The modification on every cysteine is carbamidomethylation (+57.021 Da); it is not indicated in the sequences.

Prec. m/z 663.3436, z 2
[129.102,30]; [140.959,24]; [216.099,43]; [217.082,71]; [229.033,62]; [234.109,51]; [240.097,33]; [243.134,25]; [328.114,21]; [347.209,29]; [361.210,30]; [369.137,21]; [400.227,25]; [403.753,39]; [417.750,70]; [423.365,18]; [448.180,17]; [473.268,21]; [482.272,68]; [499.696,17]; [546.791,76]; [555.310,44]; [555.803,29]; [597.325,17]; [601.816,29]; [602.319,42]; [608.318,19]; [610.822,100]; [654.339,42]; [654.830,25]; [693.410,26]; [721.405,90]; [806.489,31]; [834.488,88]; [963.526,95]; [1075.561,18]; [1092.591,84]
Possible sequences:
#1 KRDHALLEEQS 0.99
Mods: none
Theoretical neutral mass: 1324.6735 Da
Neutral mass: 1324.673 Da
Identified fragments: 216.099 y2-H2O | 217.082 y2-NH3 | 234.109 y2 | 243.134 internal-LE | 361.210 b6^2 | 400.227 b3 | 417.750 b7^2 | 473.268 b8-H2O^2 | 482.272 b8^2 | 546.791 b9^2 | 601.816 b10-H2O^2 | 602.319 b10-NH3^2 | 608.318 b5 | 610.822 b10^2 | 654.339 prec-H2O^2 | 654.830 prec-NH3^2 | 693.410 a6 | 721.405 b6 | 834.488 b7 | 963.526 b8 | 1075.561 b9-NH3 | 1092.591 b9

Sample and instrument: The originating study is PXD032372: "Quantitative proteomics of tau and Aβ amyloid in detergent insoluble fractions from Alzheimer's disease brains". The sample was sourced from Homo sapiens. Recorded for this sample: material: frontal cortex; clinical group: Alzheimer's disease. Protease for the digest: Lys-N. Tandem mass spectra were obtained on Orbitrap Eclipse by means of HCD fragmentation.